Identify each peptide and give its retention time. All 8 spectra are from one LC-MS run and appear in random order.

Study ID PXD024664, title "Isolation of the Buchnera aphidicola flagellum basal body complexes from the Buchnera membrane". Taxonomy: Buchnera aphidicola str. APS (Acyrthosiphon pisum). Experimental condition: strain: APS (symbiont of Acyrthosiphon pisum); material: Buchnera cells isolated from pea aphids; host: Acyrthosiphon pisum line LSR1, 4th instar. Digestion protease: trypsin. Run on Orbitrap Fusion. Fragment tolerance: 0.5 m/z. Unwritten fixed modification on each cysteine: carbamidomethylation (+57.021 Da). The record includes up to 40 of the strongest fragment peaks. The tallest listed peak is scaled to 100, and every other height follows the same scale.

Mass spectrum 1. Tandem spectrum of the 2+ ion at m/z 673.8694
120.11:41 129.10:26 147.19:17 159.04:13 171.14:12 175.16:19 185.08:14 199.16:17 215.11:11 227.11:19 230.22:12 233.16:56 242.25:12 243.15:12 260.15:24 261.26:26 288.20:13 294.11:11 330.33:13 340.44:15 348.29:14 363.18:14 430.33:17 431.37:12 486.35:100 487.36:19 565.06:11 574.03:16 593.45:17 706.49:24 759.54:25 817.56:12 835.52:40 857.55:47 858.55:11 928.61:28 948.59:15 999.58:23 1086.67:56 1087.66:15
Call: LFSAAGQSVPELK (confidence 99%)
Ion assignments:
120.11 41 F immonium
129.10 26 y(1)-H2O
147.19 17 y(1)
159.04 13 ?
171.14 12 ?
175.16 19 ?
185.08 14 ?
199.16 17 ?
215.11 11 ?
227.11 19 ?
230.22 12 ?
233.16 56 a(2)
242.25 12 y(2)-H2O
243.15 12 b(2)-H2O or y(2)-NH3
260.15 24 y(2)
261.26 26 b(2)
288.20 13 ?
294.11 11 ?
330.33 13 b(3)-H2O
340.44 15 ?
348.29 14 b(3)
363.18 14 ?
430.33 17 ?
431.37 12 ?
486.35 100 y(4)
487.36 19 y(4) iso1
565.06 11 ?
574.03 16 ?
593.45 17 ?
706.49 24 ?
759.54 25 ?
817.56 12 ?
835.52 40 ?
857.55 47 y(8)
858.55 11 y(8) iso1
928.61 28 y(9)
948.59 15 ?
999.58 23 y(10)
1086.67 56 y(11)
1087.66 15 b(11)
RT: 31.7 min

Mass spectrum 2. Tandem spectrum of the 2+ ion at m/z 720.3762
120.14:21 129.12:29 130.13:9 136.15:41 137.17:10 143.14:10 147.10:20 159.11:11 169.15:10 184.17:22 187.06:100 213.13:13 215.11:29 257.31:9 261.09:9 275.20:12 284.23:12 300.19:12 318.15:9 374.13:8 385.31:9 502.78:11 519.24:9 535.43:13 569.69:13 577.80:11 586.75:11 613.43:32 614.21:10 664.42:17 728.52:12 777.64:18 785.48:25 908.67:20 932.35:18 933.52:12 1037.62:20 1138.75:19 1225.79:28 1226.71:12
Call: DVSTEMIEFLKK (confidence 99%)
Ion assignments:
120.14 21 F immonium
129.12 29 y(1)-H2O
130.13 9 ?
136.15 41 ?
137.17 10 ?
143.14 10 ?
147.10 20 y(1)
159.11 11 ?
169.15 10 ?
184.17 22 ?
187.06 100 a(2)
213.13 13 ?
215.11 29 b(2)
257.31 9 y(2)-H2O
261.09 9 ?
275.20 12 y(2)
284.23 12 b(3)-H2O
300.19 12 ?
318.15 9 ?
374.13 8 ?
385.31 9 b(4)-H2O
502.78 11 ?
519.24 9 y(8)^2+
535.43 13 y(4)
569.69 13 ?
577.80 11 ?
586.75 11 ?
613.43 32 y(10)^2+
614.21 10 ?
664.42 17 y(5)
728.52 12 ?
777.64 18 y(6)
785.48 25 ?
908.67 20 y(7)
932.35 18 ?
933.52 12 ?
1037.62 20 y(8)
1138.75 19 y(9)
1225.79 28 y(10)
1226.71 12 y(10) iso1
RT: 43.2 min

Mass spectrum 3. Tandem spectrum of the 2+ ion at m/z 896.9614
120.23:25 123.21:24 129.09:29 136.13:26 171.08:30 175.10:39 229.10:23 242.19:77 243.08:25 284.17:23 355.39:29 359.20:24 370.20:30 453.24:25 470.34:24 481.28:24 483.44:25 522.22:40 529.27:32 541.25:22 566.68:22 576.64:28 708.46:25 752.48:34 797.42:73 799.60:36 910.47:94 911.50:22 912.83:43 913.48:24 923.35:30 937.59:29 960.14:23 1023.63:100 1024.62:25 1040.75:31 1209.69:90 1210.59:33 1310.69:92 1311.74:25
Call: AGILQTWLLNCYNAR (confidence 99%)
Ion assignments:
120.23 25 ?
123.21 24 ?
129.09 29 b(2)
136.13 26 Y immonium
171.08 30 ?
175.10 39 y(1)
229.10 23 y(2)-NH3
242.19 77 b(3)
243.08 25 ?
284.17 23 ?
355.39 29 b(4)
359.20 24 ?
370.20 30 ?
453.24 25 ?
470.34 24 ?
481.28 24 ?
483.44 25 b(5)
522.22 40 ?
529.27 32 ?
541.25 22 ?
566.68 22 ?
576.64 28 ?
708.46 25 ?
752.48 34 b(7)-H2O
797.42 73 y(6)
799.60 36 ?
910.47 94 y(7)
911.50 22 y(7) iso1
912.83 43 ?
913.48 24 ?
923.35 30 ?
937.59 29 ?
960.14 23 ?
1023.63 100 y(8)
1024.62 25 y(8) iso1
1040.75 31 ?
1209.69 90 y(9)
1210.59 33 y(9) iso1
1310.69 92 y(10)
1311.74 25 y(10) iso1
RT: 51.1 min

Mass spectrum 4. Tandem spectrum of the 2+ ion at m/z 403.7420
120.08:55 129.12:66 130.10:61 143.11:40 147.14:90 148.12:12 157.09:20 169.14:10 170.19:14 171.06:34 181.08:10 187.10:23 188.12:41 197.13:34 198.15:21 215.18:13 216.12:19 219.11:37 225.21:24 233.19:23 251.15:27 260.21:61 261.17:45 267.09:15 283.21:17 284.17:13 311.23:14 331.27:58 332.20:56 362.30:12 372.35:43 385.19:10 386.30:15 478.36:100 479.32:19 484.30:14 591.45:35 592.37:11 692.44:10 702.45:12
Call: NTLFAIK (confidence 99%)
Ion assignments:
120.08 55 F immonium
129.12 66 y(1)-H2O
130.10 61 ?
143.11 40 ?
147.14 90 y(1)
148.12 12 ?
157.09 20 ?
169.14 10 ?
170.19 14 ?
171.06 34 ?
181.08 10 ?
187.10 23 ?
188.12 41 a(2)
197.13 34 ?
198.15 21 ?
215.18 13 ?
216.12 19 b(2)
219.11 37 ?
225.21 24 ?
233.19 23 ?
251.15 27 ?
260.21 61 y(2)
261.17 45 ?
267.09 15 ?
283.21 17 ?
284.17 13 ?
311.23 14 b(3)-H2O
331.27 58 y(3)
332.20 56 ?
362.30 12 ?
372.35 43 ?
385.19 10 ?
386.30 15 ?
478.36 100 y(4)
479.32 19 y(4) iso1
484.30 14 ?
591.45 35 y(5)
592.37 11 y(5) iso1
692.44 10 y(6)
702.45 12 ?
RT: 28.7 min

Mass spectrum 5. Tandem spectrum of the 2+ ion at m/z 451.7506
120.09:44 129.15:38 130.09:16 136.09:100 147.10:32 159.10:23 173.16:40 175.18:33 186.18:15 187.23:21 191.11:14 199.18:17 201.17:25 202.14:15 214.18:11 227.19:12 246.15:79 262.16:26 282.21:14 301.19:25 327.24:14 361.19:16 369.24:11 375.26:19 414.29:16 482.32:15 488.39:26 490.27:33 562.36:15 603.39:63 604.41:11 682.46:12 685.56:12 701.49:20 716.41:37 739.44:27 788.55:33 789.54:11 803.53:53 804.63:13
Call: VSILEDAR (confidence 99%)
Ion assignments:
120.09 44 ?
129.15 38 ?
130.09 16 ?
136.09 100 ?
147.10 32 ?
159.10 23 a(2)
173.16 40 ?
175.18 33 y(1)
186.18 15 ?
187.23 21 b(2)
191.11 14 ?
199.18 17 ?
201.17 25 ?
202.14 15 ?
214.18 11 ?
227.19 12 ?
246.15 79 y(2)
262.16 26 ?
282.21 14 b(3)-H2O
301.19 25 ?
327.24 14 ?
361.19 16 y(3)
369.24 11 ?
375.26 19 ?
414.29 16 ?
482.32 15 ?
488.39 26 ?
490.27 33 y(4)
562.36 15 ?
603.39 63 y(5)
604.41 11 y(5) iso1
682.46 12 ?
685.56 12 ?
701.49 20 ?
716.41 37 y(6)
739.44 27 ?
788.55 33 ?
789.54 11 ?
803.53 53 y(7)
804.63 13 y(7) iso1
RT: 23.5 min

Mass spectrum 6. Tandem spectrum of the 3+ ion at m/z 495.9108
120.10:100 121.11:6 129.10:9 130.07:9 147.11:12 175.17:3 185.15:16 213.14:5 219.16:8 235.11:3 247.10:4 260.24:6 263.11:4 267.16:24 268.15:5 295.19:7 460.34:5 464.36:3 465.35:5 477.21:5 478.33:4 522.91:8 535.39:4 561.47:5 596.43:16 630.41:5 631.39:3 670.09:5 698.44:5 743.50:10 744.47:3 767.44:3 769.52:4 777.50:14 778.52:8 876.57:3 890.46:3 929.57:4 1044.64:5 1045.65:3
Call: FFFDCAHTSLLK (confidence 99%)
Ion assignments:
120.10 100 F immonium
121.11 6 ?
129.10 9 y(1)-H2O
130.07 9 y(1)-NH3
147.11 12 y(1)
175.17 3 ?
185.15 16 ?
213.14 5 ?
219.16 8 ?
235.11 3 ?
247.10 4 ?
260.24 6 y(2)
263.11 4 ?
267.16 24 a(2)
268.15 5 ?
295.19 7 b(2)
460.34 5 y(4)
464.36 3 ?
465.35 5 y(8)^2+
477.21 5 ?
478.33 4 ?
522.91 8 y(9)^2+
535.39 4 ?
561.47 5 y(5)
596.43 16 y(10)^2+
630.41 5 ?
631.39 3 ?
670.09 5 y(11)^2+
698.44 5 y(6)
743.50 10 ?
744.47 3 ?
767.44 3 ?
769.52 4 y(7)
777.50 14 ?
778.52 8 ?
876.57 3 ?
890.46 3 ?
929.57 4 y(8)
1044.64 5 y(9)
1045.65 3 y(9) iso1
RT: 38.3 min

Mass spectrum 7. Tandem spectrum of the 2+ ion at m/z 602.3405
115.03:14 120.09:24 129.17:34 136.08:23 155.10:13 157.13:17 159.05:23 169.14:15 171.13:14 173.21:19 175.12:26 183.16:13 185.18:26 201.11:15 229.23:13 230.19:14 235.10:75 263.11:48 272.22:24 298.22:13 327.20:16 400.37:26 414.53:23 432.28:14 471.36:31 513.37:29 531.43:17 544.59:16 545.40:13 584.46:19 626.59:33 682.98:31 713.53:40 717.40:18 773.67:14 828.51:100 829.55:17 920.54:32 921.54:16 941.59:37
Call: DFIDSLLKPR (confidence 99%)
Ion assignments:
115.03 14 ?
120.09 24 F immonium
129.17 34 ?
136.08 23 ?
155.10 13 ?
157.13 17 y(1)-H2O
159.05 23 ?
169.14 15 ?
171.13 14 ?
173.21 19 ?
175.12 26 y(1)
183.16 13 ?
185.18 26 ?
201.11 15 ?
229.23 13 ?
230.19 14 ?
235.10 75 a(2)
263.11 48 b(2)
272.22 24 y(2)
298.22 13 ?
327.20 16 ?
400.37 26 y(3)
414.53 23 ?
432.28 14 ?
471.36 31 y(8)^2+
513.37 29 y(4)
531.43 17 ?
544.59 16 ?
545.40 13 ?
584.46 19 ?
626.59 33 y(5)
682.98 31 ?
713.53 40 y(6)
717.40 18 ?
773.67 14 ?
828.51 100 y(7)
829.55 17 y(7) iso1
920.54 32 ?
921.54 16 ?
941.59 37 y(8)
RT: 42.8 min

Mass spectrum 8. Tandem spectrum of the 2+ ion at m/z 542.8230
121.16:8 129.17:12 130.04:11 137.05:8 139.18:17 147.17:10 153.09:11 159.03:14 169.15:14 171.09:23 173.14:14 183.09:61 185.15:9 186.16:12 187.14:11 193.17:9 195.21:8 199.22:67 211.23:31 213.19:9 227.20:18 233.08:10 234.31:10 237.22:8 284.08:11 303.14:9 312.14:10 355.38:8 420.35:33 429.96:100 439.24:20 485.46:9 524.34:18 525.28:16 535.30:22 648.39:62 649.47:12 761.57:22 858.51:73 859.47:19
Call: ILPILDWSK (confidence 99%)
Ion assignments:
121.16 8 ?
129.17 12 y(1)-H2O
130.04 11 ?
137.05 8 ?
139.18 17 ?
147.17 10 y(1)
153.09 11 ?
159.03 14 W immonium
169.15 14 ?
171.09 23 ?
173.14 14 ?
183.09 61 ?
185.15 9 ?
186.16 12 ?
187.14 11 ?
193.17 9 ?
195.21 8 ?
199.22 67 a(2)
211.23 31 ?
213.19 9 ?
227.20 18 b(2)
233.08 10 ?
234.31 10 y(2)
237.22 8 ?
284.08 11 ?
303.14 9 ?
312.14 10 ?
355.38 8 ?
420.35 33 y(3)
429.96 100 y(7)^2+
439.24 20 ?
485.46 9 ?
524.34 18 ?
525.28 16 ?
535.30 22 y(4)
648.39 62 y(5)
649.47 12 y(5) iso1
761.57 22 y(6)
858.51 73 y(7)
859.47 19 y(7) iso1
RT: 46.1 min